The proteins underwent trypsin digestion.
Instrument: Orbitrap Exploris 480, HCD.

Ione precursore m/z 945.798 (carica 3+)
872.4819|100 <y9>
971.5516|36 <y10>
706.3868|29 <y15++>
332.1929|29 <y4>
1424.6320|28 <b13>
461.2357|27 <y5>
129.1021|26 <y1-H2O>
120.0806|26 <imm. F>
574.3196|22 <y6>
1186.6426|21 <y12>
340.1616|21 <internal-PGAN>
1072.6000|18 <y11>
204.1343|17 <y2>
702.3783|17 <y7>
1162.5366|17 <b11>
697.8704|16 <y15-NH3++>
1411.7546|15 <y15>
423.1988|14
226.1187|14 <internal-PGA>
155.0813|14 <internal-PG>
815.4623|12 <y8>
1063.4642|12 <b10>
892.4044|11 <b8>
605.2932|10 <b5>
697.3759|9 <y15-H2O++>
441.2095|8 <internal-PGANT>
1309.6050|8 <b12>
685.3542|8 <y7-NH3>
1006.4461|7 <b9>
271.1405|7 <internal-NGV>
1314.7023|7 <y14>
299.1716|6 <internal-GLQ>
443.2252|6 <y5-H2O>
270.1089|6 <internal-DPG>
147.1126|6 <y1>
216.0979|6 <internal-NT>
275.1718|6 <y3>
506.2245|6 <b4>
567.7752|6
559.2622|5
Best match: FKDDVTGENGVFDPGANTVGLQIEGAGK, probability 99%
Calculated mass: 2834.3723 Da; Share of listed intensity explained: 96%; Backbone bonds with an ion: 21 of 27; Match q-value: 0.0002; Order not fixed by the main ion series: F1-D4, T6-E8, G15-A16